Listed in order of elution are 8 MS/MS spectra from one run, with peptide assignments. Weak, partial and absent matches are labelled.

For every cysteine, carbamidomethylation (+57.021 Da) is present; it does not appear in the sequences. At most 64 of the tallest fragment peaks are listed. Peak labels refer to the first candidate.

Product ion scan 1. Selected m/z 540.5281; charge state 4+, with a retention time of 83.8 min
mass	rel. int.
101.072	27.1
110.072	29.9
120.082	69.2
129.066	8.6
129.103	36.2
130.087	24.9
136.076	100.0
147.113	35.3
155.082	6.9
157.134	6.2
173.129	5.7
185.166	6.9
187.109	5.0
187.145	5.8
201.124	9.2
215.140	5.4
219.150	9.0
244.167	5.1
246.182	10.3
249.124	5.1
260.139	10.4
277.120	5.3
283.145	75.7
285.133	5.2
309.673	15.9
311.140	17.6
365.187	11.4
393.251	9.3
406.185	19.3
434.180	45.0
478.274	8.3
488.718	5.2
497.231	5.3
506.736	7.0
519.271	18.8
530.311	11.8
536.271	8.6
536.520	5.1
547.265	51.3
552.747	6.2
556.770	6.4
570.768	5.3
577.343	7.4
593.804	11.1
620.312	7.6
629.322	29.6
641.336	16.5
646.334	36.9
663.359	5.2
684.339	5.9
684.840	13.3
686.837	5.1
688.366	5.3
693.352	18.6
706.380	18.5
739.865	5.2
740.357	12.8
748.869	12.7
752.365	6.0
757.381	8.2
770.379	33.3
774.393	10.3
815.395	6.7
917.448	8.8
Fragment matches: 147.113 (y1 +K), 246.182 (y2 +V), 393.251 (y3 +F), 530.311 (y4 +H), 593.804 (y9(2+)), 693.352 (y11(2+) +QA), 757.381 (y12(2+) +Q), 434.180 (b4), 547.265 (b5 +I), 646.334 (b6 +V), 774.393 (b7 +Q), 629.322 (b11(2+)), 815.395 (b14(2+) +EQD), 129.103 (y1-H2O), 130.087 (y1-NH3), 684.840 (b12-H2O(2+)), 748.869 (b13-H2O(2+)), 155.082 (a2), 406.185 (a4), 519.271 (a5), 536.271 (prec-NH3(4+)), 285.133 (internal HF), 101.072 (immonium Q), 110.072 (immonium H), 120.082 (immonium F), 536.520 (prec-NH3(4+) M+1)
Hits: {"(pyro)-QANHIVQQAQREQDHFVK": "99%"}
Mass error: +7.6 ppm | Residues whose order the peaks leave open: Q1-H4, Q8-A9, Q10-R11, E12-D14

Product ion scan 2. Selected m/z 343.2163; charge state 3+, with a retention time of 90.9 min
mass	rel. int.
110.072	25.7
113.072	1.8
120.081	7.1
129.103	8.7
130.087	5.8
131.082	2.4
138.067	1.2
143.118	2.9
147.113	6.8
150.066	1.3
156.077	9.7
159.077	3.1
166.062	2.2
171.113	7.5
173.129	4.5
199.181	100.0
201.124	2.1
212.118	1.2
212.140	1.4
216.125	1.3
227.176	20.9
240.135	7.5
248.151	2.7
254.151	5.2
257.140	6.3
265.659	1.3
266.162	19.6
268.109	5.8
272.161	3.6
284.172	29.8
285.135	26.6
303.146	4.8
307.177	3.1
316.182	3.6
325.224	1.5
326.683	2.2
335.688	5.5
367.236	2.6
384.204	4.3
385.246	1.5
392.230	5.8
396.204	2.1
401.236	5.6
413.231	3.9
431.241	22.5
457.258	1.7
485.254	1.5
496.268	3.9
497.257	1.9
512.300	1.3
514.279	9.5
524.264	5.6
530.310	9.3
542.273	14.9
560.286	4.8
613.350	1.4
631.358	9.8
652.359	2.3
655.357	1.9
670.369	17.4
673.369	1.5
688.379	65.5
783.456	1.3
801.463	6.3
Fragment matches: 147.113 (y1 +K), 284.172 (y2 +H), 431.241 (y3 +F), 216.125 (y3(2+)), 530.310 (y4 +V), 265.659 (y4(2+)), 631.358 (y5 +T), 316.182 (y5(2+)), 688.379 (y6 +G), 801.463 (y7 +I), 401.236 (y7(2+)), 227.176 (b2 +IL), 129.103 (y1-H2O), 130.087 (y1-NH3), 266.162 (y2-H2O), 413.231 (y3-H2O), 512.300 (y4-H2O), 613.350 (y5-H2O), 307.177 (y5-H2O(2+)), 670.369 (y6-H2O), 335.688 (y6-H2O(2+)), 783.456 (y7-H2O), 392.230 (y7-H2O(2+)), 199.181 (a2), 131.082 (internal GT-CO), 143.118 (internal IG-CO), 159.077 (internal GT), 171.113 (internal IG), 173.129 (internal TV-CO), 201.124 (internal TV), 254.151 (internal IGT-H2O), 257.140 (internal FH-CO), 272.161 (internal IGT), 285.135 (internal FH), 384.204 (internal VFH), 385.246 (internal LIGT), 485.254 (internal TVFH), 110.072 (immonium H), 120.081 (immonium F)
Hits: {"ILIGTVFHK": "70%", "LLIGTVFHK": "30%"}

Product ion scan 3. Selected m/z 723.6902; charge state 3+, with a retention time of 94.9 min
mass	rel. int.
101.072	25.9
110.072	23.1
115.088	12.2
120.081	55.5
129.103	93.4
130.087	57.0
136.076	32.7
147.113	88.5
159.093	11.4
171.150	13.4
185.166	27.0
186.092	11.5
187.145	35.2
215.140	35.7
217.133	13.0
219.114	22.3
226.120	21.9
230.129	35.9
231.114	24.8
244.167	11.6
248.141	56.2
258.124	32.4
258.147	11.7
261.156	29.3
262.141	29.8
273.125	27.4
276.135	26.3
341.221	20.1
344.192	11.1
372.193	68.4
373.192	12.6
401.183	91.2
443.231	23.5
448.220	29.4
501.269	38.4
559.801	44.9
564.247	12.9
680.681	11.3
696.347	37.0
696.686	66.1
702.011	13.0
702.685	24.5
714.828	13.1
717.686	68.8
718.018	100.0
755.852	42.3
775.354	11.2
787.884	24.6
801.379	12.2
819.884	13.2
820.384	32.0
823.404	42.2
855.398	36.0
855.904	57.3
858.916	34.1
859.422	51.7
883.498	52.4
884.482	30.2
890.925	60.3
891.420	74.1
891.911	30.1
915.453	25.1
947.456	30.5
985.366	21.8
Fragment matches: 147.113 (y1 +K), 262.141 (y2 +D), 448.220 (y3 +W), 755.852 (y13(2+)), 819.884 (y14(2+) +Q), 855.398 (y15(2+) +A), 890.925 (y16(2+) +A), 947.456 (y17(2+) +I), 276.135 (b2 +QF), 129.103 (y1-H2O), 130.087 (y1-NH3), 823.404 (y15-CH4SO(2+)), 858.916 (y16-CH4SO(2+)), 258.124 (b2-H2O), 372.193 (b3-NH3), 443.231 (b4-NH3), 787.884 (b15-H2O(2+)), 101.072 (a1), 248.141 (a2), 717.686 (prec-H2O(3+)), 718.018 (prec-NH3(3+)), 120.081 (immonium F), 159.093 (immonium W), 855.904 (y15(2+) M+1), 859.422 (y16-CH4SO(2+) M+1), 891.420 (y16(2+) M+1)
Hits: {"QFIAAQGSSRSVVNM(ox)EWDK": "90%"}
Mass error: +7.7 ppm | Residues whose order the peaks leave open: Q1-F2, G7-E16

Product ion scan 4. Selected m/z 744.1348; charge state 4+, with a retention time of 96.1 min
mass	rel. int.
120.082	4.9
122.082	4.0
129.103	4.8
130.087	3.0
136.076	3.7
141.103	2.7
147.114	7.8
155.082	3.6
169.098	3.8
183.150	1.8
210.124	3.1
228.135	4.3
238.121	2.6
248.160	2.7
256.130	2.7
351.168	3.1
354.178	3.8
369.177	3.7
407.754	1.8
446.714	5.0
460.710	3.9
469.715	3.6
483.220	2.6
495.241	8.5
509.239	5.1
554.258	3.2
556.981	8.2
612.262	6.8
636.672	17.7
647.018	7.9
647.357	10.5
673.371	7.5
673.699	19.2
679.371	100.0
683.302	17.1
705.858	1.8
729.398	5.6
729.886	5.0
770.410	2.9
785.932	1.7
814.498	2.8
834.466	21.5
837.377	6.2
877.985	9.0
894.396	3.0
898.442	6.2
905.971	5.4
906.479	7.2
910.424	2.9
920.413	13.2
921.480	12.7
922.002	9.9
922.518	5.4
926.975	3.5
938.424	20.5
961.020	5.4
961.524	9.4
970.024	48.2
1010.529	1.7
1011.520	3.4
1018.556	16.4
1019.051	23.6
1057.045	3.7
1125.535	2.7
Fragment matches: 147.114 (y1 +K), 814.498 (y6), 407.754 (y6(2+)), 729.398 (y12(2+)), 785.932 (y13(2+) +L), 834.466 (y14(2+) +P), 877.985 (y15(2+) +S), 970.024 (y17(2+) +PS), 647.018 (y17(3+)), 1018.556 (y18(2+) +P), 679.371 (y18(3+)), 169.098 (b2 +AP), 554.258 (b6), 683.302 (b7 +E), 837.377 (b9 +PG), 938.424 (b10 +T), 129.103 (y1-H2O), 130.087 (y1-NH3), 961.020 (y17-H2O(2+)), 920.413 (b10-H2O), 141.103 (a2), 910.424 (a10), 155.082 (internal PG), 238.121 (internal PGT-H2O), 256.130 (internal PGT), 354.178 (internal PAGQ), 369.177 (internal PPSS), 483.220 (internal PAGQE), 612.262 (internal PAGQEE), 647.357 (y17(3+) M+1), 961.524 (y17-H2O(2+) M+1), 1019.051 (y18(2+) M+1)
Hits: {"APAGQEEPGTPPSSPLSAEQLDRIQRNK": "90%"}
Mass error: +5.0 ppm | Residues whose order the peaks leave open: A1-P2, A3-E6, P8-G9, P12-S13, S17-D22, R23-N27

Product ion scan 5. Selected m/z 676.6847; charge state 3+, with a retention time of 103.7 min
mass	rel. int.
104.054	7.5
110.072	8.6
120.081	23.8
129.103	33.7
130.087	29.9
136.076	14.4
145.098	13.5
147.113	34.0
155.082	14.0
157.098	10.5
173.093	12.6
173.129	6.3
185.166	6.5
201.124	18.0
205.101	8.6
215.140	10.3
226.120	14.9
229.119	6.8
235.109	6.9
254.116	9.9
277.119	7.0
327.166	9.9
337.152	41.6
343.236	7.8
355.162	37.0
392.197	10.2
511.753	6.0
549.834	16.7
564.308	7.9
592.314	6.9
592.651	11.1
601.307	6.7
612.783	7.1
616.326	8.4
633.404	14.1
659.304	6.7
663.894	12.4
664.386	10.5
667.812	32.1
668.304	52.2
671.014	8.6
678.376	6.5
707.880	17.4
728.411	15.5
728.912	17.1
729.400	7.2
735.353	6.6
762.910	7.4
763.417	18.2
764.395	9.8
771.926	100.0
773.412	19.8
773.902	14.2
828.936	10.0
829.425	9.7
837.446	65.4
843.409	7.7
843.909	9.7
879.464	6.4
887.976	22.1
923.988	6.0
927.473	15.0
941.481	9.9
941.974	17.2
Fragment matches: 147.113 (y1 +K), 343.236 (y3 +PV), 549.834 (y9(2+)), 663.894 (y11(2+) +VE), 728.411 (y12(2+) +E), 771.926 (y13(2+) +S), 837.446 (y14(2+) +M), 887.976 (y15(2+) +T), 592.314 (y15(3+)), 254.116 (b3 +(pyro)-QAA), 355.162 (b4 +T), 843.409 (b15(2+)), 941.481 (b17(2+) +PV), 129.103 (y1-H2O), 130.087 (y1-NH3), 762.910 (y13-H2O(2+)), 763.417 (y13-NH3(2+)), 828.936 (y14-NH3(2+)), 879.464 (y15-NH3(2+)), 337.152 (b4-H2O), 155.082 (a2), 226.120 (a3), 327.166 (a4), 671.014 (prec-NH3(3+)), 145.098 (internal AT-CO), 173.093 (internal AT), 173.129 (internal TV-CO), 201.124 (internal TV), 229.119 (internal EV), 104.054 (immonium M), 592.651 (y15(3+) M+1), 728.912 (y12(2+) M+1), 843.909 (b15(2+) M+1), 941.974 (b17(2+) M+1)
Hits: {"(pyro)-QAATMSEVEWRGRTVPVK": "90%"}
Mass error: +3.2 ppm | Residues whose order the peaks leave open: Q1-A3, V8-E9, W10-V15, P16-V17

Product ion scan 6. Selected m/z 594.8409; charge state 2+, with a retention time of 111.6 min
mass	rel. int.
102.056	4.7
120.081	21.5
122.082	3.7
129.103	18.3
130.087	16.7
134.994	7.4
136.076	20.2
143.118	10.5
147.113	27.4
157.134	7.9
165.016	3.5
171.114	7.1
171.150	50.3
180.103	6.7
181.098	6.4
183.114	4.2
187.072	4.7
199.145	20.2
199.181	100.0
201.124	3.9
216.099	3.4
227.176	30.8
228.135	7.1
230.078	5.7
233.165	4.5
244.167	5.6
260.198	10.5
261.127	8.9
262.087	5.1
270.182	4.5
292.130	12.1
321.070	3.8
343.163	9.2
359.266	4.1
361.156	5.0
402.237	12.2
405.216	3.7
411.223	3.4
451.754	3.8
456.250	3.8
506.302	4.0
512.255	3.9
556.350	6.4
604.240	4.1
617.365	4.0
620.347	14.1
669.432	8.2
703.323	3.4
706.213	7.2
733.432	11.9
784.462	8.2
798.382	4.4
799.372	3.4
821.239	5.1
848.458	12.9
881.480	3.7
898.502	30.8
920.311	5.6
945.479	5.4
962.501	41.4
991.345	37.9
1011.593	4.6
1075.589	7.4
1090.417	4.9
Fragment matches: 147.113 (y1 +K), 260.198 (y2 +I), 359.266 (y3 +V), 506.302 (y4 +M(ox)), 620.347 (y5 +N), 733.432 (y6 +L), 848.458 (y7 +D), 962.501 (y8 +N), 1075.589 (y9 +L), 227.176 (b2 +IL), 456.250 (b4 +ND), 129.103 (y1-H2O), 130.087 (y1-NH3), 556.350 (y5-CH4SO), 669.432 (y6-CH4SO), 784.462 (y7-CH4SO), 898.502 (y8-CH4SO), 945.479 (y8-NH3), 1011.593 (y9-CH4SO), 199.181 (a2), 343.163 (internal LND), 361.156 (internal NM(ox)V)
Hits: {"ILNDLNM(ox)VIK": "99%"}
Mass error: +7.4 ppm | Residues whose order the peaks leave open: none

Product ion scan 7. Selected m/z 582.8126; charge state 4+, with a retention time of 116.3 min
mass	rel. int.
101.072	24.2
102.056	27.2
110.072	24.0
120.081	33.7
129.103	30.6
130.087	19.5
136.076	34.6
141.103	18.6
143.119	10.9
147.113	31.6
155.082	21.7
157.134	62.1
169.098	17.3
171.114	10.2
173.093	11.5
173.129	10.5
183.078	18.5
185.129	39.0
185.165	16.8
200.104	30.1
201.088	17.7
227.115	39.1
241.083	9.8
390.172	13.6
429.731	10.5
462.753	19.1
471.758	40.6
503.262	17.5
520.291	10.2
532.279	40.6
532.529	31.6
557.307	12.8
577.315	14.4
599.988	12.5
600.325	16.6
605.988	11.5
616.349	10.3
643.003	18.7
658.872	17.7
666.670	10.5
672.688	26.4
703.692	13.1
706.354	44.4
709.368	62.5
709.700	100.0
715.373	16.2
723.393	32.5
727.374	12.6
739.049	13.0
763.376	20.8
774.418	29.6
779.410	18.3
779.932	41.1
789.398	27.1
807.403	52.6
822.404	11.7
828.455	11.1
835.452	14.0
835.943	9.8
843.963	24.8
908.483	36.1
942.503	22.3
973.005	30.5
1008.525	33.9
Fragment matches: 147.113 (y1 +K), 658.872 (y11(2+)), 723.393 (y12(2+) +E), 779.932 (y13(2+) +L), 520.291 (y13(3+)), 843.963 (y14(2+) +Q), 908.483 (y15(2+) +E), 605.988 (y15(3+)), 973.005 (y16(2+) +E), 1008.525 (y17(2+) +A), 672.688 (y17(3+)), 715.373 (y18(3+) +Q), 739.049 (y19(3+) +A), 185.129 (b2 +LA), 129.103 (y1-H2O), 130.087 (y1-NH3), 835.452 (y14-NH3(2+)), 157.134 (a2), 101.072 (immonium Q), 102.056 (immonium E)
Hits: {"LAQAEEQLEQETRERILSGK": "99%"}
Mass error: +5.7 ppm | Residues whose order the peaks leave open: Q10-G19

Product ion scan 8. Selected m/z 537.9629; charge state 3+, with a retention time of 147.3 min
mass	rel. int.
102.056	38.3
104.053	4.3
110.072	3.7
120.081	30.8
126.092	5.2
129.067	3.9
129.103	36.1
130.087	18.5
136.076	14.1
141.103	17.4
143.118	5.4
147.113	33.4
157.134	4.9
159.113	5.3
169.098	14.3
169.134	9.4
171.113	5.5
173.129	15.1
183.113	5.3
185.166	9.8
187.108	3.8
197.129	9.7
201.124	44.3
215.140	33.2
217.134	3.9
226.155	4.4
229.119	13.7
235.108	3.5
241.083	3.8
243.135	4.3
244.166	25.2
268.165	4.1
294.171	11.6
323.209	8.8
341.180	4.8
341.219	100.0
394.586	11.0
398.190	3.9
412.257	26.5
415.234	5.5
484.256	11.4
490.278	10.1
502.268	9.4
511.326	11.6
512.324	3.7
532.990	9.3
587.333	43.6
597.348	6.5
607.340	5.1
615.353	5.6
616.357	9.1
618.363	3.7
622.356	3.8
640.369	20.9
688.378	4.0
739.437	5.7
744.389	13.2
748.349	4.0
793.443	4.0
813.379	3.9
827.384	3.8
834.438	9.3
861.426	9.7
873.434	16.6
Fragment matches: 147.113 (y1 +K), 244.166 (y2 +P), 341.219 (y3 +P), 412.257 (y4 +A), 511.326 (y5 +V), 640.369 (y6 +E), 739.437 (y7 +V), 171.113 (b1 +(ac)-K), 268.165 (b2 +P), 415.234 (b3 +F), 502.268 (b4 +S), 615.353 (b5 +I), 744.389 (b6 +E), 873.434 (b7 +E), 129.103 (y1-H2O), 130.087 (y1-NH3), 226.155 (y2-H2O), 323.209 (y3-H2O), 622.356 (y6-H2O), 484.256 (b4-H2O), 143.118 (a1), 141.103 (internal AP-CO), 169.098 (internal AP), 173.129 (internal SI-CO), 183.113 (internal SI-H2O), 201.124 (internal SI), 215.140 (internal IE-CO), 229.119 (internal EV), 235.108 (internal FS), 243.135 (internal IE), 102.056 (immonium E), 120.081 (immonium F)
Hits: {"(ac)-KPFSIEEVEVAPPK": "99%"}
Mass error: +7.0 ppm | Residues whose order the peaks leave open: none

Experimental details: Taxon: Homo sapiens. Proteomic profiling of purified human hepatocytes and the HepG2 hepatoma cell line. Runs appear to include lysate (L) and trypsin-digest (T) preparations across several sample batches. Experimental condition: method: Q Exactive, LC-MS/MS. Protease for the digest: trypsin. Peptide fragmentation: HCD.